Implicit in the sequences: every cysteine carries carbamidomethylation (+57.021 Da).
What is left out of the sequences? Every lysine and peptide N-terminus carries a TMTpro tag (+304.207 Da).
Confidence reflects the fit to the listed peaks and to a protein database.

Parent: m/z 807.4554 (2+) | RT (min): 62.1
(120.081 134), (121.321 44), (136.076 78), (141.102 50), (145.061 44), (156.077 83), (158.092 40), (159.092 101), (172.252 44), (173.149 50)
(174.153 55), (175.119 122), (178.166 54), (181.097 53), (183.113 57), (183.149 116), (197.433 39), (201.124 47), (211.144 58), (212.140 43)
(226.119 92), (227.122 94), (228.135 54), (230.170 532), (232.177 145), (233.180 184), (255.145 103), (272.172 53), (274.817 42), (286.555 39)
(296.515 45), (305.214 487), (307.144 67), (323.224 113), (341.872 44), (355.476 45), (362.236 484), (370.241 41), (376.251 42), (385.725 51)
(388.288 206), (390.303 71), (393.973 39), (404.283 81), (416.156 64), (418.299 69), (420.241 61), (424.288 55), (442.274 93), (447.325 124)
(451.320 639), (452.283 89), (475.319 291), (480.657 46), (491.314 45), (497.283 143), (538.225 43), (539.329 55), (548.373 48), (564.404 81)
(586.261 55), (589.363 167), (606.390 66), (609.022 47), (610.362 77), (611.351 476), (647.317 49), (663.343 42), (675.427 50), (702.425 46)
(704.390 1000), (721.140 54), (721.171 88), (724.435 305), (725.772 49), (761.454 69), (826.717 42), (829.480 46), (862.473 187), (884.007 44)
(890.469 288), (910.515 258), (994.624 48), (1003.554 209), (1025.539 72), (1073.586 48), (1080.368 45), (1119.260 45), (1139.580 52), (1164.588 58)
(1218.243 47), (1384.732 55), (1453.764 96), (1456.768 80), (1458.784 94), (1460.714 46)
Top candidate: GINDWLCK
Confidence in the match: firm
Modified residues: only the fixed ones
Elemental formula: C60[13C]14H118N14[15N]4O19S
Monoisotopic mass: 1612.8892 Da
Precursor error: +4.3 ppm
From protein: Hedgehog acyltransferase-like (Hhatl, D4A9P9)
Position in protein: 341-348
Organism: Rattus norvegicus
Observed mass: 1612.896 Da
Residues the ladder does not order: none
Marked peaks: 451.320 is y1; 611.351 is y2; 724.435 is y3; 910.515 is y4; 1025.539 is y5; 1139.580 is y6; 362.236 is b1; 475.319 is b2; 589.363 is b3; 704.390 is b4; 890.469 is b5; 1003.554 is b6; 447.325 is a2; 862.473 is a5; 228.135 is IN internal; 416.156 is NDW internal; 159.092 is imm W; 305.214 is tag ion

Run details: Sample from Rattus norvegicus. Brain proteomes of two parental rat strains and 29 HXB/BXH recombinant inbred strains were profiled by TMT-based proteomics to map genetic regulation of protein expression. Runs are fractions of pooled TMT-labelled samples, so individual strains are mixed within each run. Sample conditions: material: whole brain. Proteolytic enzyme: trypsin. Data were collected with HCD fragmentation on Orbitrap Fusion.